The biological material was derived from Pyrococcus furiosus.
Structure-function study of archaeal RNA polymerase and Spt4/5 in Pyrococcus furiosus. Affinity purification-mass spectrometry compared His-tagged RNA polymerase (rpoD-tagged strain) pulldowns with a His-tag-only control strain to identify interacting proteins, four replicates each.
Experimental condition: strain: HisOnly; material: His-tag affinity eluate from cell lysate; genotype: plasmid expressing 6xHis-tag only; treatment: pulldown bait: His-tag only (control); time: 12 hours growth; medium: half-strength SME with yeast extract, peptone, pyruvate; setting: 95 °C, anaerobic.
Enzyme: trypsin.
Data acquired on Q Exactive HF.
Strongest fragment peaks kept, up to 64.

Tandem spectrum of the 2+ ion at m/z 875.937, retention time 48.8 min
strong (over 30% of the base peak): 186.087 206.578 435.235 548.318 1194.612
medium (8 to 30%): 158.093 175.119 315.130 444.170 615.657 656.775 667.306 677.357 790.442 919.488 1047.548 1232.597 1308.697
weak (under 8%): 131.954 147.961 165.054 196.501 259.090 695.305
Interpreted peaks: 175.119 [y1 +R], 435.235 [y3 +PY], 548.318 [y4 +I], 677.357 [y5 +E], 790.442 [y6 +L], 919.488 [y7 +E], 1047.548 [y8 +Q], 1194.612 [y9 +F], 186.087 [b2 +NA], 315.130 [b3 +E], 444.170 [b4 +E], 158.093 [a2], 259.090 [internal EE]
Plausible peptides:
1. NAEELFQELEIPYR [very strong, 99%]
Mods: none | Molecular formula: C79H119N19O26 | Explained intensity: 64% | Cleavages seen: 11 of 13 | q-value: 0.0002 | Source protein: Serine--tRNA ligase (serS, Q8U1K2) | Position in protein: 326-339 | Protein's organism: Pyrococcus furiosus | Observed mass: 1749.859 Da | Stretches of unproven order: N1-A2, P12-Y13